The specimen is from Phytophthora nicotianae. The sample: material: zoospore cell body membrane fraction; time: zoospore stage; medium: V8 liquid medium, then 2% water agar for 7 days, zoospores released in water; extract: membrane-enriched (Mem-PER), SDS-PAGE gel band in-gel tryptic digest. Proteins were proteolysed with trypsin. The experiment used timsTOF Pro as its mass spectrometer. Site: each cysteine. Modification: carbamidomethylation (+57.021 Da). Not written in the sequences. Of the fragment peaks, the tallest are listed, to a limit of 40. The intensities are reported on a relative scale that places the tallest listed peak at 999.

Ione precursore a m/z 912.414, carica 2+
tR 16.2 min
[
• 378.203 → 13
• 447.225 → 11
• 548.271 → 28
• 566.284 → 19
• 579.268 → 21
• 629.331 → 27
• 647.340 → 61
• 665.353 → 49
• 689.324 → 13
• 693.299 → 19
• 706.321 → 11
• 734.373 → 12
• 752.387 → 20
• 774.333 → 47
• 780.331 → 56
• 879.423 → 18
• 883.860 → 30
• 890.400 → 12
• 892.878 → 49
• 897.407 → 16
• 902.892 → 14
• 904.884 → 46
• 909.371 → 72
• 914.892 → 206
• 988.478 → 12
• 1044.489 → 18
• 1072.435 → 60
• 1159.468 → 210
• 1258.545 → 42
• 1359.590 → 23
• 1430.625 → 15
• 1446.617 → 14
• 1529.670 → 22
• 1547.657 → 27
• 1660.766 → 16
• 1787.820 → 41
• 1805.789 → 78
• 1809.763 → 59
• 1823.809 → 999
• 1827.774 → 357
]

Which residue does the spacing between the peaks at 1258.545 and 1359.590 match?
gap=101.045; residue=threonine (T); residue mass=101.048

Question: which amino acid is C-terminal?
K (lysine).

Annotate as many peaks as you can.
[(693.30, "y6"), (780.33, "y7 +S"), (909.37, "y8 +E"), (1072.44, "y9 +Y"), (1159.47, "y10 +S"), (1258.55, "y11 +V"), (1359.59, "y12 +T"), (1446.62, "y13 +S"), (1547.66, "y14 +T"), (774.33, "y14²⁺"), (1660.77, "y15 +L"), (378.20, "b3 +YLT"), (566.28, "b5 +ST"), (665.35, "b6 +V"), (752.39, "b7 +S"), (1044.49, "b9 +YE"), (1430.63, "b13"), (1529.67, "y14-H2O"), (447.23, "b4-H2O"), (548.27, "b5-H2O"), (647.34, "b6-H2O"), (734.37, "b7-H2O"), (1823.81, "prec")]

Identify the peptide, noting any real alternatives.
#1 YLTSTVSYESNANSCK - 99%